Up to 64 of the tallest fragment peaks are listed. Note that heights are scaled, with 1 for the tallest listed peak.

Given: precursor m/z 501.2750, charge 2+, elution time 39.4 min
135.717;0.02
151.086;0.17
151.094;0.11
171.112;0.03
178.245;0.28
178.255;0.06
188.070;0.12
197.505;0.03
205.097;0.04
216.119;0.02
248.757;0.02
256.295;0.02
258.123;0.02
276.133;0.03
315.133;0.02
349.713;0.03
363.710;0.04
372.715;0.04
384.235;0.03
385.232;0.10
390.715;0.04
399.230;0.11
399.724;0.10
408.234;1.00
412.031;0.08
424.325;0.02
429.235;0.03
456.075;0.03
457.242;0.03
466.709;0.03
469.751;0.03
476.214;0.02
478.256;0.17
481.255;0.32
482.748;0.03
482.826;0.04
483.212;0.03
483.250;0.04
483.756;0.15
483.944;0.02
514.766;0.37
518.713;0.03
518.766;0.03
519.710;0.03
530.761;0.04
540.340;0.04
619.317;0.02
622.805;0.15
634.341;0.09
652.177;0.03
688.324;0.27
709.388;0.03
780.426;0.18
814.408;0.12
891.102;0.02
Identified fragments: 205.097 y1, 276.133 y2, 171.112 b2, 384.235 b4, 540.340 b5, 363.710 b6(2+), 399.230 b7(2+), 258.123 y2-H2O, 814.408 y6-NH3, 457.242 y7-NH3(2+), 709.388 b6-NH3, 780.426 b7-NH3, 390.715 b7-NH3(2+)
Best candidate: AVGRRWAW
Posterior probability: 90%
Elemental formula: C47H68N16O9; Mass error: -0.1 ppm; Intensity explained: 15%; Bond coverage: 5 of 7; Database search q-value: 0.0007; Protein match: Sigma non-opioid intracellular receptor 1 (SIGMAR1, Q99720); Residues: 4-11; Observed mass: 1000.535 Da; Order not shown by the fragments: A1-V2, G3-R4

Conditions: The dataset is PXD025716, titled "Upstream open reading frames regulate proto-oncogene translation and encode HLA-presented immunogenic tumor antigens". The sample was sourced from Homo sapiens. Experimental condition: material: CD34-enriched hematopoietic progenitor cells from mobilized blood; clinical group: benign (no hematological malignancy); extract: HLA class I peptides (W6/32 immunoaffinity); method: nano-LC-MS/MS, Orbitrap Fusion Lumos, CID, positive. Which protease was used? None; the peptides were measured undigested. The fragmentation method was CID.